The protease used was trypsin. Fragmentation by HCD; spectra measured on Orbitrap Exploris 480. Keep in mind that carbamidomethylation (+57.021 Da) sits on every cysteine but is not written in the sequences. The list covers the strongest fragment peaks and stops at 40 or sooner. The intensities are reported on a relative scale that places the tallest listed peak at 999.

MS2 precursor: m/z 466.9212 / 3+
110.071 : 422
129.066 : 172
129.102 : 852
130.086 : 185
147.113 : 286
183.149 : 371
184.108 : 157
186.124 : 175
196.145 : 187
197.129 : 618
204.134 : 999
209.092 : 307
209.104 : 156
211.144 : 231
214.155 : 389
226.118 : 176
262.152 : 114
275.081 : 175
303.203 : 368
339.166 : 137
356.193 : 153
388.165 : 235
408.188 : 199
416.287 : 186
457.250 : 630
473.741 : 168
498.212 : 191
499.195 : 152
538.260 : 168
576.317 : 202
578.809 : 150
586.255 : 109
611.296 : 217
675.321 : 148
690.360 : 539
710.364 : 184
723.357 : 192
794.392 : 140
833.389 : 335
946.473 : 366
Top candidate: NKPILSAHFESR (prob. 99%)
Mass error: +0.2 ppm; Neutral mass: 1397.742 Da
Fragment assignments:
110.071 immonium H
946.473 y8
833.389 y7
226.118 b2-NH3
538.260 y4
473.741 y8++
578.809 y10++
675.321 y5
262.152 y2